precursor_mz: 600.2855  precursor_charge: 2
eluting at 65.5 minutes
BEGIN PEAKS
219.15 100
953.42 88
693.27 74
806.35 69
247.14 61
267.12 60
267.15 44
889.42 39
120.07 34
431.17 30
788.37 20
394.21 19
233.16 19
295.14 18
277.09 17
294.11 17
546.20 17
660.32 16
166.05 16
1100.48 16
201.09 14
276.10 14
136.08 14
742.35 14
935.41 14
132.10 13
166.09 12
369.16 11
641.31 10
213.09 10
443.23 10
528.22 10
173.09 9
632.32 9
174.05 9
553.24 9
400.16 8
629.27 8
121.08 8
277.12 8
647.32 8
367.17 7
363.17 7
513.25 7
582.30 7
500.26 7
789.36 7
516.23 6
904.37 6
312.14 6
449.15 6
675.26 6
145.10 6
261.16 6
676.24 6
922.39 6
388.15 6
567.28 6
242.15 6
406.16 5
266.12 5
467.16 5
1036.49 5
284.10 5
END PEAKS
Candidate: VFFLFDHQM[+15.9949] (0.99)
PTMs: oxidation on M9
Formula: C58H78N12O14S
Precursor error: +6.9 ppm
Explained intensity: 67%
Backbone bonds with an ion: 8 of 8
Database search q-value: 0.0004
Taxon: Homo sapiens
Neutral mass: 1198.556 Da
Assignments:
* 166.05 = y1+
* 294.11 = y2+
* 431.17 = y3+
* 546.20 = y4+
* 693.27 = y5+
* 806.35 = y6+
* 953.42 = y7+
* 1100.48 = y8+
* 247.14 = b2+
* 394.21 = b3+
* 276.10 = y2-H2O+
* 277.09 = y2-NH3+
* 367.17 = y3-CH4SO+
* 629.27 = y5-CH4SO+
* 675.26 = y5-H2O+
* 676.24 = y5-NH3+
* 742.35 = y6-CH4SO+
* 889.42 = y7-CH4SO+
* 935.41 = y7-H2O+
* 1036.49 = y8-CH4SO+
* 219.15 = a2+
* 233.16 = int FL-CO
* 261.16 = int FL
* 266.12 = int HQ
* 267.15 = int FF-CO
* 295.14 = int FF
* 400.16 = int FDH
* 513.25 = int LFDH
* 528.22 = int FDHQ

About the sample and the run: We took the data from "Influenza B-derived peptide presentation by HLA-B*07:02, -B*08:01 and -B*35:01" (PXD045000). Sample origin: Homo sapiens. Digestion enzyme: none used. Acquired on Q Exactive.